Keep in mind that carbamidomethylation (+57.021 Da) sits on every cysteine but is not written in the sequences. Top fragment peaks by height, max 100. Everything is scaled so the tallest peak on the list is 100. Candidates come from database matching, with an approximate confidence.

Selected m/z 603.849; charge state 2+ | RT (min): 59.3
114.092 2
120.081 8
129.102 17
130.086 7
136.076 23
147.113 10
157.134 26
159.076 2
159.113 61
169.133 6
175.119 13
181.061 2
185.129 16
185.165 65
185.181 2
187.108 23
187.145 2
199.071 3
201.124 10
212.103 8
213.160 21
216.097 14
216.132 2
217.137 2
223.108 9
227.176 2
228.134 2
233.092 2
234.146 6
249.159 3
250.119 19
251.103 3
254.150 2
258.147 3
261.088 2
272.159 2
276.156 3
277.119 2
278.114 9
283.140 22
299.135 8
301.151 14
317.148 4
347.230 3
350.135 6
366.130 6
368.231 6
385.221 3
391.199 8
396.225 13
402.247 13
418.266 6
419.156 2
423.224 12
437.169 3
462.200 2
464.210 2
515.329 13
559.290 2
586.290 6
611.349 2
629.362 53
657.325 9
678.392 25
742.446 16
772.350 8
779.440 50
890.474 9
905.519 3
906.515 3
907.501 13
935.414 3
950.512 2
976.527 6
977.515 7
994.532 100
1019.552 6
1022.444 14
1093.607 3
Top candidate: LVSQTYINLR [fairly confident]
Modifications: none
Formula: C54H91N15O16
Explained intensity: 54%
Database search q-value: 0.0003
Protein match: Pentacotripeptide-repeat region of PRORP domain-containing protein (LOC101251825, A0A3Q7FF67)
Protein positions: 423-432
Protein's organism: Solanum lycopersicum
Order not fixed by the main ion series: N8-L9
Assigned peaks: imm. Y at 136.076, internal-VS-CO at 159.113, y1 at 175.119, a2 at 185.165, internal-VS at 187.108, b2 at 213.160, internal-SQ at 216.097, internal-IN at 228.134, internal-SQT-H2O at 299.135, internal-SQT at 317.148, y3-NH3 at 385.221, internal-YIN at 391.199, y3 at 402.247, y4 at 515.329, y5 at 678.392, y6 at 779.440, y7-NH3 at 890.474, y7 at 907.501, y8-H2O at 976.527, y8-NH3 at 977.515, y8 at 994.532, y9 at 1093.607
Likely co-fragmented peptide: LASYDAYFEK (2+, m/z 603.79): y1 at 147.113, b2 at 185.129, b3 at 272.159, y2 at 276.156, y3 at 423.224, y4 at 586.290, y5 at 657.325, y6 at 772.350, y7 at 935.414, y8 at 1022.444

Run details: The sample under study is from Solanum lycopersicum. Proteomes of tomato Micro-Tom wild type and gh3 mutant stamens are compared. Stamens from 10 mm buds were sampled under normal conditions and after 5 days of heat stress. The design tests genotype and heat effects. Recorded for this sample: strain: Micro-Tom; material: stamens from 10 mm floral buds. Protein digestion was performed with trypsin. Source instrument: Q Exactive.